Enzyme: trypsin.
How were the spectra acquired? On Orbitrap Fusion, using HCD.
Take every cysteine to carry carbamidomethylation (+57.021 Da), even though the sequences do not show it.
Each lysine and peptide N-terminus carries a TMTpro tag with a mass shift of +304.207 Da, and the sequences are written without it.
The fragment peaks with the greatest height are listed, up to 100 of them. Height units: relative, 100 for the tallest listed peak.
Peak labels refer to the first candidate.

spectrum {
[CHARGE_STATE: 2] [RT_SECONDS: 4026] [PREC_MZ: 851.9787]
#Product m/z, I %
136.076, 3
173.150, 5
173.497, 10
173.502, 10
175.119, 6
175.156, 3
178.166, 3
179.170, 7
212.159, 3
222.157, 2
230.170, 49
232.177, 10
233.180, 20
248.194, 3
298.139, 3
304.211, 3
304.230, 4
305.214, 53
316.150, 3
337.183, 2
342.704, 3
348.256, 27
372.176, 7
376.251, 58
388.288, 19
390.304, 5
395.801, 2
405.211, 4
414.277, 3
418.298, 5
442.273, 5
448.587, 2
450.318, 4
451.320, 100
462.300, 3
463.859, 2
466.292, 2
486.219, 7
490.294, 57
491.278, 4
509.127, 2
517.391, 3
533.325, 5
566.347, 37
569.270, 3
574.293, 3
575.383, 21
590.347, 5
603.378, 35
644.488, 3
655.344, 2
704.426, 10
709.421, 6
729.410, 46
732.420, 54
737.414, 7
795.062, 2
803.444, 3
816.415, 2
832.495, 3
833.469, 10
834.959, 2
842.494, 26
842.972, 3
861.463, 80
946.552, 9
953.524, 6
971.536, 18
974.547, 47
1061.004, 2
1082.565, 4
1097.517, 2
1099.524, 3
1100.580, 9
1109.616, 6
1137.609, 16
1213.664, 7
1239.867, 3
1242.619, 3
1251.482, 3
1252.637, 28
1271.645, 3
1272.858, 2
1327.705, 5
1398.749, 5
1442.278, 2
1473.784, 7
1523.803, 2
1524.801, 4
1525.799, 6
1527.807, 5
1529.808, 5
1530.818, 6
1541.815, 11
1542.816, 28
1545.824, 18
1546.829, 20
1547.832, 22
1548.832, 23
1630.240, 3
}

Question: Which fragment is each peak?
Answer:
| m/z | ion |
|---|---|
| 451.32 | y1 +K |
| 566.35 | y2 +D |
| 729.41 | y3 +Y |
| 842.49 | y4 +L |
| 971.54 | y5 +E |
| 1100.58 | y6 +E |
| 1213.66 | y7 +L |
| 1327.71 | y8 +N |
| 376.25 | b1 +A |
| 490.29 | b2 +N |
| 603.38 | b3 +L |
| 732.42 | b4 +E |
| 861.46 | b5 +E |
| 974.55 | b6 +L |
| 1137.61 | b7 +Y |
| 1252.64 | b8 +D |
| 953.52 | y5-H2O |
| 1082.57 | y6-H2O |
| 655.34 | y8-H2O++ |
| 348.26 | a1 |
| 462.30 | a2 |
| 575.38 | a3 |
| 704.43 | a4 |
| 833.47 | a5 |
| 946.55 | a6 |
| 1109.62 | a7 |
| 842.97 | parent-H2O++ |
| 372.18 | internal-LEE |
| 486.22 | internal-NLEE |
| 136.08 | immonium Y |
| 305.21 | tag ion |

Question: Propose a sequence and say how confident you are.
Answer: {"ANLEELYDK": 0.99}

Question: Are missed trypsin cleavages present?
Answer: There are none.

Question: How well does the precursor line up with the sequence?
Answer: Taking 851.9790 as the calculated m/z, the error equals -0.4 ppm.

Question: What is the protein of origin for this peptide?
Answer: DUF155 domain-containing protein (Rmnd1, Q1W176), residues 381 to 389.

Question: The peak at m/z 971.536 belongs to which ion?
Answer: The m/z 971.536 peak is y5, meaning the last 5 residues (ELYDK), charge 1+.